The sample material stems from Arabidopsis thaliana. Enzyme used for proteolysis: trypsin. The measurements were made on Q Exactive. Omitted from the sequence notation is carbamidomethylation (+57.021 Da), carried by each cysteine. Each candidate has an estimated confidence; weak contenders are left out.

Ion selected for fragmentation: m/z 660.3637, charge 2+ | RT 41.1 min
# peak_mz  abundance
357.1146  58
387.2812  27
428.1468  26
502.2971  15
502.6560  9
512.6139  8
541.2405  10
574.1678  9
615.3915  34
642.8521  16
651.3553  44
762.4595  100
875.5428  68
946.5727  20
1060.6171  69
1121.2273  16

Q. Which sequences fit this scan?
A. QMNALFLDLVR (0.99)

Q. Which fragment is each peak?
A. 387.2812 -> y3, 502.2971 -> y4, 615.3915 -> y5, 762.4595 -> y6, 875.5428 -> y7, 946.5727 -> y8, 1060.6171 -> y9, 541.2405 -> b5-NH3, 651.3553 -> prec-H2O^2

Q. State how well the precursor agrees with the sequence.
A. Since the calculated m/z is 660.3606, the error works out to +4.6 ppm.

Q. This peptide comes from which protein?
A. Uncharacterized aarF domain-containing protein kinase At5g05200, chloroplastic (At5g05200, Q9ASX5), residues 472 to 482; number of other genes with the same peptide: 2.